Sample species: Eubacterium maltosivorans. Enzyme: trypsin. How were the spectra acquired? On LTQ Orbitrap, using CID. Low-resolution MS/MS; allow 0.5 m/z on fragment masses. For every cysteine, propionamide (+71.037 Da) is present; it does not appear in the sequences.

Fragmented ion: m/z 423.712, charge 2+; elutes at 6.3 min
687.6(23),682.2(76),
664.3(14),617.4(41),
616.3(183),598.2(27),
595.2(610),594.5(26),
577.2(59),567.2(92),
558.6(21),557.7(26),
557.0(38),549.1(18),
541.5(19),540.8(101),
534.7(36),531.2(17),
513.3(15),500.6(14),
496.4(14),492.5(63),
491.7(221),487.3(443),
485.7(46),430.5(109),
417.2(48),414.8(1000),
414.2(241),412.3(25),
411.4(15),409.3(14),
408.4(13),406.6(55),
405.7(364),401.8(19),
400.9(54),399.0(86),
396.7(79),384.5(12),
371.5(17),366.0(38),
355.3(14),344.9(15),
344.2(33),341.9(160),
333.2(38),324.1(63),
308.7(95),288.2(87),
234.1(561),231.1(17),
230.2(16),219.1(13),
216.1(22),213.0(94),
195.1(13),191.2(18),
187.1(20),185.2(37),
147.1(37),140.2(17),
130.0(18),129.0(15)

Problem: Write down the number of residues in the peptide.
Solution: The peptide has 8 residues.

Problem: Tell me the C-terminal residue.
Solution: Residue: lysine (K).

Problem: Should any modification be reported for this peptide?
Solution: Negative.

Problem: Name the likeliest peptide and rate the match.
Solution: ETEGPVSK
P(correct): 99%

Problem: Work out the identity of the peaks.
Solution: 414.8 parent-H2O^2, 595.2 b6-H2O, 234.1 y2, 487.3 y5, 616.3 y6, 308.7 y6^2, 213.0 b2-H2O, 417.2 b4, 617.4 y6 M+1, 333.2 y3, 147.1 y1, 598.2 y6-H2O, 412.3 y4-H2O, 216.1 y2-H2O

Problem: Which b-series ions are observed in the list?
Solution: b4.

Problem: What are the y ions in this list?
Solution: y1, y2, y3, y5 and y6.

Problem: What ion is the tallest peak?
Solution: Identity of m/z 414.8: parent-H2O^2 - the whole peptide after loss of water.